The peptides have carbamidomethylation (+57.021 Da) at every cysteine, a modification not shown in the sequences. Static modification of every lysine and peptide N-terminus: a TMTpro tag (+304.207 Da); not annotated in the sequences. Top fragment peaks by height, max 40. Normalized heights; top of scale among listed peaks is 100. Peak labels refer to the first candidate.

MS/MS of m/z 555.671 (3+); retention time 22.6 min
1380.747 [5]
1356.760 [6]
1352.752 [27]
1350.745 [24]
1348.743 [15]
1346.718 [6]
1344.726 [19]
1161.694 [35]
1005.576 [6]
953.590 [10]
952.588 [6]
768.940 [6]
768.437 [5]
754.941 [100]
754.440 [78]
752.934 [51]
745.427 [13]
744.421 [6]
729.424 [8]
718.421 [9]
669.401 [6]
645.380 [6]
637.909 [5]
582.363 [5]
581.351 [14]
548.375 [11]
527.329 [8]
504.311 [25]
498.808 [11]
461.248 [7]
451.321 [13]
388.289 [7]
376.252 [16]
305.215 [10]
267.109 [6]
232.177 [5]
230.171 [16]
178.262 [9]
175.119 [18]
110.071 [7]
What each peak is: 175.119: y1 +R, 1161.694: y8, 581.351: y8(2+), 645.380: y9(2+) +Q, 376.252: b1 +A, 504.311: b2 +Q, 729.424: b5 +PGA, 637.909: b7(2+) +LK, 305.215: tag ion
Candidates:
1) AQPGALKSER | very high, 99%
Chemical formula: C60[13C]14H127N17[15N]4O21; Monoisotopic mass: 1663.9866 Da; Backbone bonds with an ion: 5 of 9; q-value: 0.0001; Protein's organism: Mus musculus

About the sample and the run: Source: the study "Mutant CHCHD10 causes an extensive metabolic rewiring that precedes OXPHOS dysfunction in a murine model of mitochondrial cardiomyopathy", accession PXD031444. The sample was prepared from Mus musculus. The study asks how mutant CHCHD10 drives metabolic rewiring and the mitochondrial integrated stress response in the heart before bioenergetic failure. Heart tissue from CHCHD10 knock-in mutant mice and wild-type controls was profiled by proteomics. Conditions of this sample: material: heart. Protease used: trypsin. Mass spectrometer Orbitrap Fusion Lumos, fragmentation HCD.